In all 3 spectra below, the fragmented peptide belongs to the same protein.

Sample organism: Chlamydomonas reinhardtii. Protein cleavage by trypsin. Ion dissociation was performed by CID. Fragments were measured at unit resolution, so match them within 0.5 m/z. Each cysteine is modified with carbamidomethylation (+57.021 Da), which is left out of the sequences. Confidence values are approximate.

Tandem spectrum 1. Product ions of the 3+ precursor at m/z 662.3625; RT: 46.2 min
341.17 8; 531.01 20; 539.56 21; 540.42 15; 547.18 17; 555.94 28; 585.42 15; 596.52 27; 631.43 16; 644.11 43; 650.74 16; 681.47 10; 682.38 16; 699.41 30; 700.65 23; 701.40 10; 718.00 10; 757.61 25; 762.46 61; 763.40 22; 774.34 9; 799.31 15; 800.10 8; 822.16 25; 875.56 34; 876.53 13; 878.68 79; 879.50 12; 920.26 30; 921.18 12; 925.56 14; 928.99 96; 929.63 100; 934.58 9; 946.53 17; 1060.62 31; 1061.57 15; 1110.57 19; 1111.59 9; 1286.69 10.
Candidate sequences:
1) KTLEINPENAIMNELKK (confident, 99%)
Fragment annotation:
631.43	y5
762.46	y6
875.56	y7
946.53	y8
1060.62	y9
531.01	y9^2+
1286.69	y11
644.11	y11^2+
757.61	y13^2+
822.16	y14^2+
878.68	y15^2+
928.99	y16^2+
585.42	b5
699.41	b6
925.56	b8
1110.57	b10
555.94	b10^2+
799.31	b14^2+
681.47	b6-H2O
682.38	b6-NH3
920.26	b16^2+ or y16-H2O^2+
763.40	y6 isotope
876.53	y7 isotope
1061.57	y9 isotope
1111.59	b10 isotope

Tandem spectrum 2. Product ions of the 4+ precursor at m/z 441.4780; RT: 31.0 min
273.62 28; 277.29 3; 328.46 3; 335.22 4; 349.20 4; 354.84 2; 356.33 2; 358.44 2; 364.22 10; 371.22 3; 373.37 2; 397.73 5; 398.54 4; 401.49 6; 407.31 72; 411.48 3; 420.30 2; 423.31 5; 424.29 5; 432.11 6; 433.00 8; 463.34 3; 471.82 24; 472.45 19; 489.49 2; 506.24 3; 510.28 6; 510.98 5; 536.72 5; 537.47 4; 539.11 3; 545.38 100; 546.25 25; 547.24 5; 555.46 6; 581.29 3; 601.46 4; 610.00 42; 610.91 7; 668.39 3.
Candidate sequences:
1) RKEELASQFEPLCR (confident, 99%)
Fragment annotation:
335.22	y2
273.62	y4^2+
471.82	b8^2+
610.00	b10^2+
364.22	b6^2+ or b9^3+
407.31	b10^3+ or b7^2+
545.38	y4 or b9^2+

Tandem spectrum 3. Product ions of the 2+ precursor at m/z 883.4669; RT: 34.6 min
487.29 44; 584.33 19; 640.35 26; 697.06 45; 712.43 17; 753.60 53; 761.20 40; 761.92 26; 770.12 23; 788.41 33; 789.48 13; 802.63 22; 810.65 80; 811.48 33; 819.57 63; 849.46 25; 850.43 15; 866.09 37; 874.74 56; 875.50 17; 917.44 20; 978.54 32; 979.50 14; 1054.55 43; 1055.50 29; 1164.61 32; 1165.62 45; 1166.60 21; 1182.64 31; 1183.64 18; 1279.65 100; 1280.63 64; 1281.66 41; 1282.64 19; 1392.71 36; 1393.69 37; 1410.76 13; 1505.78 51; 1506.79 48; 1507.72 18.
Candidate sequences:
1) KVQEVQHEWDLLNK (confident, 99%)
Fragment annotation:
487.29	y4
788.41	y6
917.44	y7
1054.55	y8
1182.64	y9
1281.66	y10
1410.76	y11
770.12	y12^2+
819.57	y13^2+
584.33	b5
712.43	b6
849.46	b7
978.54	b8
1164.61	b9
1279.65	b10
640.35	b10^2+
1392.71	b11
1505.78	b12
753.60	b12^2+
697.06	b11^2+ or y11-H2O^2+
810.65	b13^2+ or y13-H2O^2+
874.74	parent-H2O^2+
789.48	y6 isotope
850.43	b7 isotope
979.50	b8 isotope
1055.50	y8 isotope
1183.64	y9 isotope
1280.63	b10 isotope
1282.64	y10 isotope
1506.79	b12 isotope

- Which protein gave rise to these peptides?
  Histidine kinase/HSP90-like ATPase domain-containing protein (CHLRE_09g386750v5, A8J1U1).

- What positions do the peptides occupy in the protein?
  KVQEVQHEWDLLNK (252-265), RKEELASQFEPLCR (533-546), KTLEINPENAIMNELKK (605-621).

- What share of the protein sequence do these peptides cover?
  Residues covered: 45; residues in the protein: 705; coverage: 6%.